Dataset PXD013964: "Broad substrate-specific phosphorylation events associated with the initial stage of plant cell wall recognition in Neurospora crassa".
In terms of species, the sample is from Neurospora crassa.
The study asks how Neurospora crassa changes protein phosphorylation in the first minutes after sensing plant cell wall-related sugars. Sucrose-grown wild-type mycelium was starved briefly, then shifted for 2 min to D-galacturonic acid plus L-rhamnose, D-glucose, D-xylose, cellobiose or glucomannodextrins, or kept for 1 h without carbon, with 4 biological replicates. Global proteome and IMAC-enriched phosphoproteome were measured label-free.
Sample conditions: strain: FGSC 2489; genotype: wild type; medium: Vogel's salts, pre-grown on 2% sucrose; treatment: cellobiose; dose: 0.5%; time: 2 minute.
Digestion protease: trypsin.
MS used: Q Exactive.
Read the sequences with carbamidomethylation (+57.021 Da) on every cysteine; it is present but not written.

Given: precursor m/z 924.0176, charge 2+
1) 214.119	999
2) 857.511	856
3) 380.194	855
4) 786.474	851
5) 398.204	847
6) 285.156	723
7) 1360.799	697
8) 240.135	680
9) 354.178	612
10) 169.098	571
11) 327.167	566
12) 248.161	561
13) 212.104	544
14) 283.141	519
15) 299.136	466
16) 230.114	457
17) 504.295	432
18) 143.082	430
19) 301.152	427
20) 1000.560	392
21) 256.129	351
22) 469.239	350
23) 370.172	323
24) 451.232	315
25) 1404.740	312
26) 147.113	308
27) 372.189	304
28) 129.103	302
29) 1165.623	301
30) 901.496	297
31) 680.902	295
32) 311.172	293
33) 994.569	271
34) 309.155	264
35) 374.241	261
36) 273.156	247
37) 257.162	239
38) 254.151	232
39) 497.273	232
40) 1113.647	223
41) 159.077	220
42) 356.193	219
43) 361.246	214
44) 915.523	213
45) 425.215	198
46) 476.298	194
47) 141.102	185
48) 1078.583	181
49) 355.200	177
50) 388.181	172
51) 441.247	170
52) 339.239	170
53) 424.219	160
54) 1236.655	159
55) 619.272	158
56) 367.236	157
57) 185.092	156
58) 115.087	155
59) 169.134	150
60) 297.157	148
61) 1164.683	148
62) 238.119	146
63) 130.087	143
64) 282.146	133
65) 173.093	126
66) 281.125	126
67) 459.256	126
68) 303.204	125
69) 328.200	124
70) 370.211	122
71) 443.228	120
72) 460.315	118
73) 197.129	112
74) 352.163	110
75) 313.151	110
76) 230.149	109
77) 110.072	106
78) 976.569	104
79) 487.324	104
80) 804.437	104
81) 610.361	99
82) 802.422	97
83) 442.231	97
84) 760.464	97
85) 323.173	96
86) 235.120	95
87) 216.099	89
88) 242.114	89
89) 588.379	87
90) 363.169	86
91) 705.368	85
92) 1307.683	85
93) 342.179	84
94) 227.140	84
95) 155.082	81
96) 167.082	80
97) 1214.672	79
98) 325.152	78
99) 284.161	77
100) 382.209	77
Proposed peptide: ATGASVPVGIHPSNVVITK (prob. 99%)
PTMs: none; Molecular formula: C82H139N23O25; Calculated mass: 1846.0312 Da; Share of listed intensity explained: 41%; Cleavages seen: 13 of 18; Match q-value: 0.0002; Protein match: Ribosomal protein L26 (NCU03565, Q1K4V7); Position in protein: 90-108; Neutral mass: 1846.021 Da; Residues whose order the peaks leave open: A1-T2, P7-V8, G9-I10, S13-V15
Peak assignments: 147.113: y1, 248.161: y2, 361.246: y3, 460.315: y4, 760.464: y7, 857.511: y8, 994.569: y9, 1164.683: y11, 1360.799: y13, 680.902: y13^2+, 173.093: b2, 230.114: b3, 301.152: b4, 388.181: b5, 129.103: y1-H2O, 130.087: y1-NH3, 230.149: y2-H2O, 976.569: y9-H2O, 155.082: b2-H2O, 212.104: b3-H2O, 283.141: b4-H2O, 370.172: b5-H2O, 469.239: b6-H2O, 273.156: a4, 216.099: internal GAS, 254.151: internal PVG, 281.125: internal PSN-H2O, 284.161: internal SVP, 299.136: internal PSN, 355.200: internal ASVP, 367.236: internal PVGI, 398.204: internal PSNV, 497.273: internal PSNVV, 504.295: internal PVGIH, 610.361: internal PSNVVI, 110.072: imm. H